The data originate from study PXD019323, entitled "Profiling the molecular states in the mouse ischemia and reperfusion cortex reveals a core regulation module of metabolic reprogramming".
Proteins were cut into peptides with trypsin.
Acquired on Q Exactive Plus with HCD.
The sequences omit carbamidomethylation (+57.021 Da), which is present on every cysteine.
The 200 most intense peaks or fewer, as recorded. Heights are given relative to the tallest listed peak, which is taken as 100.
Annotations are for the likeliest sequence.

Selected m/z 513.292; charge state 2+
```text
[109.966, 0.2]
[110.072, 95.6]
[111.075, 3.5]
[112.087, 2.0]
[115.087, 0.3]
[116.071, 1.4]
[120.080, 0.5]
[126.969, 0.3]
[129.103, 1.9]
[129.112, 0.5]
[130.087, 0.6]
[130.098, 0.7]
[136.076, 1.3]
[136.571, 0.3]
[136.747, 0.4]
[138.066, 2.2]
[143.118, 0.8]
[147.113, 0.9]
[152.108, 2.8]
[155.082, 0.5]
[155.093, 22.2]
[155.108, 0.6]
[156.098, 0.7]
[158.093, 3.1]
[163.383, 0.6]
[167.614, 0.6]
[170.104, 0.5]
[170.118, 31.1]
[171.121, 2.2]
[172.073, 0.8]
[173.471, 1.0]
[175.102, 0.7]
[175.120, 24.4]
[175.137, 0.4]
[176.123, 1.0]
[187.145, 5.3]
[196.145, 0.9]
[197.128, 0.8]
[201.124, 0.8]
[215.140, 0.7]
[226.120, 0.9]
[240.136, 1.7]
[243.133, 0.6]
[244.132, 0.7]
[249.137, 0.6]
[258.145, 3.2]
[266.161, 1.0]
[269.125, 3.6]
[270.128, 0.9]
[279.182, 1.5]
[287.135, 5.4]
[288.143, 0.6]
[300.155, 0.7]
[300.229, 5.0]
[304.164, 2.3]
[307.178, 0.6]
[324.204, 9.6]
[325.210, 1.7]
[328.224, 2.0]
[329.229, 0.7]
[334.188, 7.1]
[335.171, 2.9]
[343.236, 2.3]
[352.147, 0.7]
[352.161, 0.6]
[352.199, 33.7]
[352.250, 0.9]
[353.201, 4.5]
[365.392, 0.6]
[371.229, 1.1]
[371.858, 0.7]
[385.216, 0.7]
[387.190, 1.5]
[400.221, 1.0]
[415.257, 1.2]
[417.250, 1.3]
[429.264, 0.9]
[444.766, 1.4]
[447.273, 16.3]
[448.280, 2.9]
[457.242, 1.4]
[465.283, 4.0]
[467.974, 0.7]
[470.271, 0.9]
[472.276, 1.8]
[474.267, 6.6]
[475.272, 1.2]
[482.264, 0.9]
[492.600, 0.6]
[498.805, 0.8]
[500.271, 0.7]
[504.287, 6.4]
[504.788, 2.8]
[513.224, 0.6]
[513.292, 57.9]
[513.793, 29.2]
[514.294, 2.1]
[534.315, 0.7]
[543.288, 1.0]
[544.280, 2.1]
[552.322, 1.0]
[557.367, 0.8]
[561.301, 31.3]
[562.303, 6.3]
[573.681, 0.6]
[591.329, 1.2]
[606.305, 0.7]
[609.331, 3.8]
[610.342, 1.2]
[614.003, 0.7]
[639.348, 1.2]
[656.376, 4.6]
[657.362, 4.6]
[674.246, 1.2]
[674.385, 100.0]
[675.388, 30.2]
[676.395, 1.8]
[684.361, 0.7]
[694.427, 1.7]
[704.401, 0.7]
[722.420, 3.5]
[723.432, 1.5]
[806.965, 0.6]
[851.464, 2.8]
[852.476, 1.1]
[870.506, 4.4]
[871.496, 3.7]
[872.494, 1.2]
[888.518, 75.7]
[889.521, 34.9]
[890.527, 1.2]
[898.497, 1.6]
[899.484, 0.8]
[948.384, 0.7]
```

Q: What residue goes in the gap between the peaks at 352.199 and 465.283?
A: A residue mass of 113.084, that of leucine or isoleucine (L/I), matches the observed gap of 113.084.

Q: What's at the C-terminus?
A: It is arginine (R).

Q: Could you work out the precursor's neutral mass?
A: Mass (neutral) 1024.569 Da, computed as (m/z − 1.00728) × 2.

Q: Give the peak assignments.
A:
  175.12 y1
  304.16 y2
  417.25 y3
  474.27 y4
  561.30 y5
  674.39 y6
  888.52 y7
  444.77 y7(2+)
  352.20 b2
  465.28 b3
  609.33 b5
  722.42 b6
  851.46 b7
  158.09 y1-NH3
  287.14 y2-NH3
  400.22 y3-NH3
  457.24 y4-NH3
  543.29 y5-H2O
  656.38 y6-H2O
  657.36 y6-NH3
  870.51 y7-H2O
  871.50 y7-NH3
  334.19 b2-H2O
  335.17 b2-NH3
  447.27 b3-H2O
  591.33 b5-H2O
  324.20 a2
  694.43 a6
  504.29 precursor-H2O(2+)
  513.29 precursor(2+)
  201.12 int(LS)
  215.14 int(IE-CO)
  240.14 int(LSG-H2O)
  243.13 int(IE)
  258.15 int(LSG)
  300.16 int(GIE)
  300.23 int(K(hib)L-CO)
  328.22 int(K(hib)L)
  371.23 int(LSGI)
  387.19 int(SGIE)
  415.26 int(K(hib)LS)
  472.28 int(K(hib)LSG)
  110.07 imm. H
  112.09 imm. R-NH3
  129.11 imm. R
  111.08 imm. H M+1
  176.12 y1 M+1
  325.21 a2 M+1
  329.23 int(K(hib)L) M+1
  353.20 b2 M+1
  448.28 b3-H2O M+1
  475.27 y4 M+1
  504.79 precursor-H2O(2+) M+1
  513.79 precursor(2+) M+1
  514.29 precursor(2+) M+2
  562.30 y5 M+1
  675.39 y6 M+1
  676.40 y6 M+2
  872.49 y7-NH3 M+1
  889.52 y7 M+1
  890.53 y7 M+2

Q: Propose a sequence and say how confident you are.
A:
1. HK(hib)LSGIER	very likely

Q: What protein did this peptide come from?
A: Glutamate decarboxylase 1 (Gad1, P48318), residues 387 to 394.